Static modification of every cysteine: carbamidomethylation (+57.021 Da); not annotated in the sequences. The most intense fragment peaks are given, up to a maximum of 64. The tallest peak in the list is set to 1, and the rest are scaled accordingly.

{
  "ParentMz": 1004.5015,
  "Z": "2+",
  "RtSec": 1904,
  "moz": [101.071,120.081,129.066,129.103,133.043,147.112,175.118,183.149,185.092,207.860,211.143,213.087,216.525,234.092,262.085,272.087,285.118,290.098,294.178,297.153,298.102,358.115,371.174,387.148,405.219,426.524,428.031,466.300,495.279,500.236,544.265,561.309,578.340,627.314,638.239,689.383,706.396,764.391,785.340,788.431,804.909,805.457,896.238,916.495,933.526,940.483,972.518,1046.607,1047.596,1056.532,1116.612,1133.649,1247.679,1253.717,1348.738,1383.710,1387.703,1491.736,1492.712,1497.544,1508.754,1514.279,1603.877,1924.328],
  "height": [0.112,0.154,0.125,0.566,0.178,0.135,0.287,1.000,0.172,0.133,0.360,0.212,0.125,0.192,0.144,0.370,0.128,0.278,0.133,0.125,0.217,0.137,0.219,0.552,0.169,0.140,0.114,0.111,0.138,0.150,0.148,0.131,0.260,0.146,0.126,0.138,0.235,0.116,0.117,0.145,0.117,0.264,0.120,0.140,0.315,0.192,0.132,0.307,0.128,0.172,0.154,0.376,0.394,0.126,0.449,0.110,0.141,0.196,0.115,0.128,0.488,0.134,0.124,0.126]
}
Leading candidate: SSDPICTNSLQVQRQFK (prob. 0.99)
Elemental formula: C84H138N26O29S; Monoisotopic mass: 2006.9844 Da; Error: +2.0 ppm; Cleavages seen: 13 of 16; Observed mass: 2006.988 Da; Order not fixed by the main ion series: S1-D3, R14-Q15
Peak assignments: 101.071 [imm. Q], 120.081 [imm. F], 129.103 [y1-H2O], 133.043 [imm. C(cam)], 147.112 [y1], 183.149 [internal PI-CO], 185.092 [internal DP-CO], 211.143 [internal PI], 213.087 [internal DP], 234.092 [internal CT-CO], 262.085 [internal CT], 272.087 [b3-H2O], 290.098 [b3], 294.178 [y2], 371.174 [internal PIC], 387.148 [b4], 405.219 [y3-NH3], 500.236 [b5], 561.309 [y4-NH3], 578.340 [y4], 689.383 [y5-NH3], 706.396 [y5], 788.431 [y6-NH3], 805.457 [y6], 916.495 [y7-NH3], 933.526 [y7], 1046.607 [y8], 1116.612 [y9-NH3], 1133.649 [y9], 1247.679 [y10], 1348.738 [y11], 1491.736 [y12-NH3], 1508.754 [y12]

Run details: Conditions of this sample: run type: standard. Ion dissociation was performed by HCD. These are synthetic peptides, not a digest.